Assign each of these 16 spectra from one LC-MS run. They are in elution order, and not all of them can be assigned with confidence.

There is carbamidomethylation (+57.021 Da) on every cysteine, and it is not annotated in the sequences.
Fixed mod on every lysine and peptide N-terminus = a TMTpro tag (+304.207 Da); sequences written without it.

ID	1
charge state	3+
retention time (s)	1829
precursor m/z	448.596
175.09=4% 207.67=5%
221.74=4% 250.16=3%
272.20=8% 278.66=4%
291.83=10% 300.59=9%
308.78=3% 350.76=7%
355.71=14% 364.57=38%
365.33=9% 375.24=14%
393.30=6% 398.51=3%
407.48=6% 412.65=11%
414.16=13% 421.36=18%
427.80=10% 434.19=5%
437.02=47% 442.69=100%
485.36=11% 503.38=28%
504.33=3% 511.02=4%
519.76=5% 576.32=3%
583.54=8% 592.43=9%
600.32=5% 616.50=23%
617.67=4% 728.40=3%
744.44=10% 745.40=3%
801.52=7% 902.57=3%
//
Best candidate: HTGQLQSIR
How sure: 99%
Interpreted peaks: 175.09 y1; 221.74 b1^2; 272.20 b2^2; 300.59 b3^2 or y5-NH3^2; 308.78 y5^2; 355.71 b4-H2O^2; 364.57 b4^2; 375.24 y3; 414.16 a1; 421.36 b5^2; 442.69 prec-H2O^3; 485.36 b6^2; 503.38 y4; 504.33 y4 iso1; 600.32 b3; 616.50 y5; 617.67 y5 iso1; 728.40 b4; 744.44 y6; 745.40 y6 iso1; 801.52 y7; 902.57 y8

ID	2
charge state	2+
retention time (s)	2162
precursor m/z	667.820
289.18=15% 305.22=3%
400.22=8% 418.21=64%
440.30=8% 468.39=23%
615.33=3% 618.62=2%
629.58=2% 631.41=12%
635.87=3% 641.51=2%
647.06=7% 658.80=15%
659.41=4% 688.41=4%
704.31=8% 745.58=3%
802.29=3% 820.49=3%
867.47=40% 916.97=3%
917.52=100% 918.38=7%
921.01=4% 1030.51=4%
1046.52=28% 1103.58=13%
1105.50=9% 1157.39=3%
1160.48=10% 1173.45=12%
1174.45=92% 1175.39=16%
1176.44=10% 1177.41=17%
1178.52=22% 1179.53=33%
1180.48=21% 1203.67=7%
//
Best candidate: YYGGGN[Deamidated]EGGR
How sure: 99%
Interpreted peaks: 289.18 y3; 400.22 y4-H2O; 418.21 y4; 440.30 a1; 468.39 b1; 631.41 b2; 658.80 prec-H2O^2; 688.41 b3; 704.31 y8; 745.58 b4; 867.47 y9; 917.52 b6; 918.38 b6 iso1; 1046.52 b7; 1103.58 b8; 1160.48 b9

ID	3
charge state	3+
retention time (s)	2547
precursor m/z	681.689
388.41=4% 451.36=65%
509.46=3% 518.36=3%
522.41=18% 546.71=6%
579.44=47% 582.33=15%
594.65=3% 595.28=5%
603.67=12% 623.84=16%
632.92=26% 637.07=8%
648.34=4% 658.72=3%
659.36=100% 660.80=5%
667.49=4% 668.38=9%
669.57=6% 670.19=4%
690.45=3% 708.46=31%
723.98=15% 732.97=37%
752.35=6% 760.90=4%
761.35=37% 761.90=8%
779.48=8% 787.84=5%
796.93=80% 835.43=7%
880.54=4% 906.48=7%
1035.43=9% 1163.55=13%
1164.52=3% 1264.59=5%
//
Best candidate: SGEGAEAEGATAEGAK
How sure: 99%
Interpreted peaks: 451.36 y1; 509.46 b8-H2O^2; 518.36 b8^2; 522.41 y2; 546.71 b9^2; 579.44 y3; 582.33 b10^2; 623.84 b11-H2O^2; 632.92 b11^2; 659.36 b12-H2O^2; 668.38 b12^2; 690.45 y4-H2O; 708.46 y4; 723.98 b13-H2O^2; 732.97 b13^2; 752.35 b14-H2O^2; 761.35 b14^2; 779.48 y5; 787.84 b15-H2O^2; 796.93 b15^2; 835.43 b6; 880.54 y6; 906.48 b7; 1035.43 b8; 1163.55 b10; 1164.52 b10 iso1; 1264.59 b11

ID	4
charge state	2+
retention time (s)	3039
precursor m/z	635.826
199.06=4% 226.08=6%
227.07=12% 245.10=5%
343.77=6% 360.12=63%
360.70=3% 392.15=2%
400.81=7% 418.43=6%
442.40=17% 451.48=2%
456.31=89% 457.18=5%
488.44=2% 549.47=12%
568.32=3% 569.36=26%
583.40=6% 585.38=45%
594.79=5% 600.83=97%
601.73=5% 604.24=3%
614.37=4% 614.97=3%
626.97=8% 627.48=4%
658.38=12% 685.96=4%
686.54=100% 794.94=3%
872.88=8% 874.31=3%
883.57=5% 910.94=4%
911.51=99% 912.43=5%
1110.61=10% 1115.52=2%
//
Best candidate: LMHPQPED
How sure: 99%
Interpreted peaks: 245.10 y2-H2O; 360.12 y3; 418.43 b1; 456.31 b5^2; 488.44 y4; 549.47 b2; 568.32 y5-NH3; 569.36 b7^2; 585.38 y5; 626.97 prec-H2O^2; 658.38 a3; 686.54 b3; 883.57 a5; 911.51 b5; 912.43 b5 iso1

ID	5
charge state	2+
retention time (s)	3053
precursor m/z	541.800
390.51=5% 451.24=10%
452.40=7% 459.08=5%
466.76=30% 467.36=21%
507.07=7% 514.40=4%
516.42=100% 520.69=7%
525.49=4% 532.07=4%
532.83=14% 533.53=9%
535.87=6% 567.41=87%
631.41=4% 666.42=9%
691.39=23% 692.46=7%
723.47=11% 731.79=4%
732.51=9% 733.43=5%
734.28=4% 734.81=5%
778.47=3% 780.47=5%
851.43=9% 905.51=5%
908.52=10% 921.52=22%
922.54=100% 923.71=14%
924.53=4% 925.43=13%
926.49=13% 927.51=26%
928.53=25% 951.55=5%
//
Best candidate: FDVGGQR
How sure: 99%
Interpreted peaks: 452.40 b1; 516.42 y5; 532.83 prec-H2O^2; 567.41 b2; 631.41 y6; 666.42 b3; 723.47 b4; 780.47 b5; 908.52 b6

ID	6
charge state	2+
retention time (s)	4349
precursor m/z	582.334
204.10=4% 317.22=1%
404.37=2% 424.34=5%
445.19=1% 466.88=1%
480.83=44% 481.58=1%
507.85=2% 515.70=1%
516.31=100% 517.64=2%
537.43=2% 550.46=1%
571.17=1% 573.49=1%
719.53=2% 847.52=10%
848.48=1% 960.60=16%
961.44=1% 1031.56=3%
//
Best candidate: VSVEQIAN
How sure: 90%
Interpreted peaks: 204.10 y2; 317.22 y3; 719.53 b4; 847.52 b5; 848.48 b5 iso1; 960.60 b6; 961.44 b6 iso1; 1031.56 b7

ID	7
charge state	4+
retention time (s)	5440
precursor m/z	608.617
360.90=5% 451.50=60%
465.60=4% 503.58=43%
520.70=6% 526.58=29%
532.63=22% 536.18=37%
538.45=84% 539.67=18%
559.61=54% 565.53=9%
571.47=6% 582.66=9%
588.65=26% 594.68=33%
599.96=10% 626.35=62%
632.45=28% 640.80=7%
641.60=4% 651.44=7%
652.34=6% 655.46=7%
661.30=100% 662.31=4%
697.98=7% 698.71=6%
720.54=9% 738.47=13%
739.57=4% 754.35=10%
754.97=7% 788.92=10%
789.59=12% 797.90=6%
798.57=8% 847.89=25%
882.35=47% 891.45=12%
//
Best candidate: MSDKPLNLSVSLSK
How sure: 99%
Interpreted peaks: 451.50 y1; 536.18 b4^2; 538.45 y2; 651.44 y3; 697.98 b7^2; 720.54 y4-H2O; 738.47 y4; 739.57 y4 iso1; 754.35 b8^2; 847.89 b10^2; 891.45 b11^2

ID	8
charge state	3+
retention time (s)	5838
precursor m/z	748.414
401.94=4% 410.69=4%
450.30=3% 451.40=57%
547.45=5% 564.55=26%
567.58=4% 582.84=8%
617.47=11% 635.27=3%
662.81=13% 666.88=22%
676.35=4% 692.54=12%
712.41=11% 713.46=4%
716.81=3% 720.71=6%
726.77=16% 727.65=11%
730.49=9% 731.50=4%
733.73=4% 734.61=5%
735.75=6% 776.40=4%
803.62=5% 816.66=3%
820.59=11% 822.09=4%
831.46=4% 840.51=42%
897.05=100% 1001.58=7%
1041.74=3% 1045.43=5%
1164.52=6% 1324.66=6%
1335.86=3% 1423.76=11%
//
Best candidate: IEPIDEYCVQQLK
How sure: 99%
Interpreted peaks: 451.40 y1; 564.55 y2; 582.84 b7^2; 662.81 b8^2; 692.54 y3; 712.41 b9^2; 776.40 b10^2; 803.62 y4-NH3; 820.59 y4; 831.46 b11-H2O^2; 840.51 b11^2; 897.05 b12^2; 1001.58 b6; 1324.66 b8; 1423.76 b9

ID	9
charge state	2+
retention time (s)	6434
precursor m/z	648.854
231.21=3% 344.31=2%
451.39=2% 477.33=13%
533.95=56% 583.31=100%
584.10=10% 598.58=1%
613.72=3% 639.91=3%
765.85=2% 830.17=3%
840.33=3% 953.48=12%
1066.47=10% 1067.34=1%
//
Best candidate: CCSGAIIVL
How sure: 90%
Interpreted peaks: 231.21 y2; 344.31 y3; 639.91 prec-H2O^2; 840.33 b5; 953.48 b6; 1066.47 b7; 1067.34 b7 iso1

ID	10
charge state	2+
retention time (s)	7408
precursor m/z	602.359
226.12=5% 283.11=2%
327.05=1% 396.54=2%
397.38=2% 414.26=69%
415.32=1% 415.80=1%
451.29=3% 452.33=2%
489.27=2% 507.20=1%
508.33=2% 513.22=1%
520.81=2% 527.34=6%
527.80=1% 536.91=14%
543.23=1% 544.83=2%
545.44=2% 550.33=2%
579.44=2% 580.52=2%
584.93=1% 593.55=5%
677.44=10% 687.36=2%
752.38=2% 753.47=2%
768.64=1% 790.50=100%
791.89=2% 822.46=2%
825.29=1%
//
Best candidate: MAGLLPQGL
How sure: 99%
Interpreted peaks: 397.38 y4-NH3; 414.26 y4; 415.32 y4 iso1; 527.34 y5; 593.55 prec-H2O^2; 677.44 b4; 790.50 b5

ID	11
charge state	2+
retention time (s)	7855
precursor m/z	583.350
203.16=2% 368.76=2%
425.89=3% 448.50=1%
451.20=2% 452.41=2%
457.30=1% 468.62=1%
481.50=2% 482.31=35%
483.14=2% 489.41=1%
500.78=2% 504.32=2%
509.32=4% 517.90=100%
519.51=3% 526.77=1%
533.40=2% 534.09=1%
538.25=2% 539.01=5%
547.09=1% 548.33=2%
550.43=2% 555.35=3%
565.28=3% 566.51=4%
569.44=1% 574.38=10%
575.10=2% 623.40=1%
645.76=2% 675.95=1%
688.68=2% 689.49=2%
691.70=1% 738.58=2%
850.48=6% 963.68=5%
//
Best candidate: NGFLNLAL
How sure: 65%
Interpreted peaks: 203.16 y2; 574.38 prec-H2O^2; 850.48 b5; 963.68 b6

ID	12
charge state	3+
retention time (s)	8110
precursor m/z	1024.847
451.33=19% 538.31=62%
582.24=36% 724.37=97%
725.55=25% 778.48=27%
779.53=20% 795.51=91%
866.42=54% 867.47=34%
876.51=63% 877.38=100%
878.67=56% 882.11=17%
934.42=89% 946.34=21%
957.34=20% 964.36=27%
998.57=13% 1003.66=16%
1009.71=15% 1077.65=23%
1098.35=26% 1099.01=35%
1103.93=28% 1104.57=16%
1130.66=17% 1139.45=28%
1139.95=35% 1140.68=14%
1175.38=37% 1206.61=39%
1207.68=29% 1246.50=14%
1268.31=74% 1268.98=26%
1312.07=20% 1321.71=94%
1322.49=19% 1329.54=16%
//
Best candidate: NYPVVSIEDPFD[Dehydrated]QDDWAAWSK
How sure: 30%
Close rivals: NYPVVSIEDPFDQD[Dehydrated]DWAAWSK, 30%; NYPVVSIEDPFDQDD[Dehydrated]WAAWSK, 30%
Interpreted peaks, taking the likeliest candidate: 451.33 y1; 538.31 y2; 582.24 b2; 724.37 y3; 725.55 y3 iso1; 778.48 b4; 795.51 y4; 866.42 y5; 867.47 y5 iso1; 876.51 y12^2; 877.38 b5; 934.42 y13^2; 946.34 b6-H2O; 964.36 b6; 998.57 y14^2; 1077.65 b7; 1099.01 y16^2; 1103.93 b16^2; 1130.66 b17-H2O^2; 1139.95 b17^2; 1175.38 b18^2; 1206.61 b8; 1207.68 b8 iso1; 1246.50 y19^2; 1268.31 b19^2; 1312.07 b20^2; 1321.71 b9

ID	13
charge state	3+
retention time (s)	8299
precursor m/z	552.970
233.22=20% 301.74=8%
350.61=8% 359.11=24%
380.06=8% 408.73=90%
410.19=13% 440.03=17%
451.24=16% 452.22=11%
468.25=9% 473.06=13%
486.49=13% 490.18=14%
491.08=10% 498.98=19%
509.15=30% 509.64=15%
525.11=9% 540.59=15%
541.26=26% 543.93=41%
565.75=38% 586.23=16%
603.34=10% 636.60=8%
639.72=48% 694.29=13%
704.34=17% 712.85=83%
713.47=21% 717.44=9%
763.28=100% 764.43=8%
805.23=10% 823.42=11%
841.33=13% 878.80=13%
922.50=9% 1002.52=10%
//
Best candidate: ANINVENAFFTL
How sure: 99%
Interpreted peaks: 233.22 y2; 380.06 y3; 408.73 b5^2; 490.18 b2; 565.75 b8^2; 603.34 b3; 639.72 b9^2; 712.85 b10^2; 717.44 b4; 763.28 b11^2; 841.33 y7

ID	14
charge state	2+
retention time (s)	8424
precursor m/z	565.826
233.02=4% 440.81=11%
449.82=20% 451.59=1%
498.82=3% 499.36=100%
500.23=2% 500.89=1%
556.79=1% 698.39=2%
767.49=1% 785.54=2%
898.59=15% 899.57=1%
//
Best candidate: FVFSLVD
How sure: 80%
Interpreted peaks: 233.02 y2; 698.39 b3; 767.49 b4-H2O; 785.54 b4; 898.59 b5; 899.57 b5 iso1

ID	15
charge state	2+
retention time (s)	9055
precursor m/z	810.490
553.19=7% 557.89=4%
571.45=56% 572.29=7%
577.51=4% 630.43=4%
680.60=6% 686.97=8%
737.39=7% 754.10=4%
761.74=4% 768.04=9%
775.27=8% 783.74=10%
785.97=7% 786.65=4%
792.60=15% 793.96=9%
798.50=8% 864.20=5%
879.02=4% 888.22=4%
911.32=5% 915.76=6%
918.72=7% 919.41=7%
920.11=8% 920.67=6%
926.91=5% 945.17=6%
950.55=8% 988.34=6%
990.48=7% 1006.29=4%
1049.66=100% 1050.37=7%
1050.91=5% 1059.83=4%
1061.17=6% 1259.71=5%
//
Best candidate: GALQYLVPILTQ
How sure: 55%
Interpreted peaks: 571.45 y5; 572.29 y5 iso1; 783.74 y7; 950.55 b6; 1049.66 b7; 1259.71 b9

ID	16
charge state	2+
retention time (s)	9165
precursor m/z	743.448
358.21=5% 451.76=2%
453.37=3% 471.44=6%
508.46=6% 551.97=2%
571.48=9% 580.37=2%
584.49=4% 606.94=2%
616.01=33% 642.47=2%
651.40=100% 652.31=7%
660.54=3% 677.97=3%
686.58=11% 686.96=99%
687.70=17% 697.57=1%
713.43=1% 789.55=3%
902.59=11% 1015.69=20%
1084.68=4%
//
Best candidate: unassigned

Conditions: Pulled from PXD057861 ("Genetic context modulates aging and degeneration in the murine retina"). Sample origin: Mus musculus. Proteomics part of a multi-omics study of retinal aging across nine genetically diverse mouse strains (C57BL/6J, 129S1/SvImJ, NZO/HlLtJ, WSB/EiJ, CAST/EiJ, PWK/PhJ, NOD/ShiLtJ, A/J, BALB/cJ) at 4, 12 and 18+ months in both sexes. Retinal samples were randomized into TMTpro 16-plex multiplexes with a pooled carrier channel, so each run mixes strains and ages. The sample: material: retina; mixed conditions: nine mouse strains at 4, 12 and 18 months, both sexes, plus pooled carrier channel. The proteins underwent trypsin digestion. The instrument was Orbitrap Eclipse, and the fragmentation method was CID. Expect fragment mass errors of up to 0.5 m/z.